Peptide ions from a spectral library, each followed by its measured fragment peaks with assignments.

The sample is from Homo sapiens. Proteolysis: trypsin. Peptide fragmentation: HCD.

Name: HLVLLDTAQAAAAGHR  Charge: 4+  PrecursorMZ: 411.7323
101.07 <20> (immonium Q)
110.07 <44> (immonium H)
115.09 <13> (internal AA-CO)
120.08 <32>
137.12 <14>
143.08 <14> (internal AA)
145.10 <14> (internal TA-CO)
154.10 <7>
155.08 <10> (internal TA-H2O)
173.09 <7> (internal TA)
175.12 <21> (y1)
183.08 <11>
189.09 <11> (internal DT-CO)
199.07 <15> (internal DT-H2O)
200.10 <28> (internal AQ)
217.08 <7> (internal DT)
219.15 <12>
220.62 <9> (y4^2+)
223.16 <26> (a2)
229.12 <8> (internal LD)
233.17 <9>
251.15 <56> (b2)
256.14 <10> (y5^2+)
270.11 <12>
271.14 <11> (internal AQA)
291.24 <7>
291.66 <8> (y6^2+)
312.18 <7> (y2)
325.15 <10>
327.18 <9> (y7^2+)
332.21 <33> (b3-H2O)
350.22 <62> (b3)
369.20 <40> (y3)
375.22 <12>
382.20 <25>
382.70 <32> (y8-NH3^2+)
385.21 <11>
409.25 <12>
426.73 <9> (y9^2+)
430.75 <13>
435.31 <9> (a4)
439.78 <7>
440.24 <43> (y4)
446.26 <15>
463.30 <100> (b4)
473.21 <7>
487.28 <13> (b9-H2O^2+)
511.28 <47> (y5)
517.30 <13>
522.80 <7>
576.39 <25> (b5)
582.31 <48> (y6)
588.33 <16>
653.35 <56> (y7)
659.37 <17>
666.38 <10>
668.39 <7>
691.42 <26> (b6)
763.43 <9>
764.37 <7>
774.45 <12> (b7-H2O)
781.41 <14> (y8)
845.49 <7> (b8-H2O)
878.55 <8>
ID confidence: confident

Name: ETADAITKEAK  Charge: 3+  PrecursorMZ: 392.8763
101.07 <10>
102.06 <11> (a1)
110.07 <64>
113.07 <6>
119.05 <6>
120.08 <63>
129.10 <100> (y1-H2O)
130.09 <55> (y1-NH3)
131.12 <16>
136.08 <77>
140.07 <66>
141.07 <17>
142.12 <14>
145.10 <12>
147.11 <58> (y1)
150.99 <6>
155.08 <5>
157.13 <13>
159.08 <23>
167.08 <13>
169.13 <10>
185.09 <33>
187.07 <23>
187.14 <23>
195.08 <10>
201.12 <6> (y2-NH3)
213.09 <5> (b2-H2O)
215.14 <21>
218.15 <27> (y2)
230.11 <9>
230.15 <13>
246.12 <15>
258.11 <19> (internal ADA)
262.14 <20>
282.62 <6>
309.60 <13>
329.18 <12> (y3-H2O)
330.17 <56> (y3-NH3)
345.21 <9> (y6^2+)
347.19 <12> (y3)
359.20 <46>
375.22 <5>
380.73 <26> (y7^2+)
391.19 <6>
430.23 <16> (internal TKEA)
438.25 <20> (y8^2+)
473.77 <32> (y9^2+)
475.29 <20> (y4)
520.25 <5>
522.27 <20>
523.26 <6>
538.29 <18>
543.31 <9>
555.39 <6>
576.26 <15>
576.33 <40> (y5)
592.23 <5>
593.29 <22>
594.28 <24>
606.31 <36>
608.29 <20>
623.32 <23>
689.42 <16> (y6)
760.46 <6> (y7)
ID confidence: confident